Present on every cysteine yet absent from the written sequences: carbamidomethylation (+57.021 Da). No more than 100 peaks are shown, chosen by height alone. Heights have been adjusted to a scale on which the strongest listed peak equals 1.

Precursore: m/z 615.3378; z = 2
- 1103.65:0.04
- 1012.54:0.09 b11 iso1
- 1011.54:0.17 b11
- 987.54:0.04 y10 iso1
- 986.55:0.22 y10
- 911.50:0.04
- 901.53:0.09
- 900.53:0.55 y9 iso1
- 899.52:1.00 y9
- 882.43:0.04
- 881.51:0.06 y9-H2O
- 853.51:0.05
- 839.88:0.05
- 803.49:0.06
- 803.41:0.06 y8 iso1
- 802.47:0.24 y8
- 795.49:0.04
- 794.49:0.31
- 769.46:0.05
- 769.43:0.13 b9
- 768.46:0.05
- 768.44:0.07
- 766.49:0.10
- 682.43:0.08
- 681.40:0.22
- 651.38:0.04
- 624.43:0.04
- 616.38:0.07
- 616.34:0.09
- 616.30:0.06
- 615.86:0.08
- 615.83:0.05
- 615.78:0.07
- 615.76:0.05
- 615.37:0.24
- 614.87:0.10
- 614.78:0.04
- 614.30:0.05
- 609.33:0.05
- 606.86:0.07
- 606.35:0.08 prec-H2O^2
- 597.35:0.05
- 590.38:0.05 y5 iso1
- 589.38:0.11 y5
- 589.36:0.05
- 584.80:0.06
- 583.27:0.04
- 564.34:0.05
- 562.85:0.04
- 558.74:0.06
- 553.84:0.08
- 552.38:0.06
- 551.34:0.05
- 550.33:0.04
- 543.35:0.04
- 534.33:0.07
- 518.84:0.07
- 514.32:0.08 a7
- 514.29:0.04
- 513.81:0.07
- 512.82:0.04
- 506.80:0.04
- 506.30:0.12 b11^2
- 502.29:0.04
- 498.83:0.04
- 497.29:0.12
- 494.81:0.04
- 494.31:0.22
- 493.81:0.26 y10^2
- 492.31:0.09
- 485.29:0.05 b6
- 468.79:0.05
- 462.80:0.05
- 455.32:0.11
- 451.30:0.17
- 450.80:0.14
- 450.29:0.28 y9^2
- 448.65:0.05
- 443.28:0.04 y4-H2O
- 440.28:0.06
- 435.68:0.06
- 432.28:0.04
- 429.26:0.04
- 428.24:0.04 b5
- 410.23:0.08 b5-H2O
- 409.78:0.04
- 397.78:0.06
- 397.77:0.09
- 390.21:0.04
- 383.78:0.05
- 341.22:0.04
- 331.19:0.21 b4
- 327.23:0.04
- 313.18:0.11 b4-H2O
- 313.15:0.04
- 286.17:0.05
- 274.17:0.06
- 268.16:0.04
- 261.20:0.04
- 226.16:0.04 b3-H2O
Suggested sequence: GSVSPGGVKLEIS
Estimated probability: 0.99
Other candidates: none
Modifications: none | Molecular formula: C53H92N14O19 | Share of listed intensity explained: 44% | Protein: Band 4.1-like protein 3 (EPB41L3, Q9Y2J2) | Location: 959-971 | Species: Homo sapiens | Order taken from the database: G1-V3, G7-V8, L10-E11, I12-S13

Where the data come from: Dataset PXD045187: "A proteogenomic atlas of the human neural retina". Material from Homo sapiens was analysed. Conditions of this sample: material: neural retina; clinical group: healthy (no visual impairment). The protease here was chymotrypsin. The peptides were measured on timsTOF Pro 2. Fragment tolerance: 0.5 m/z.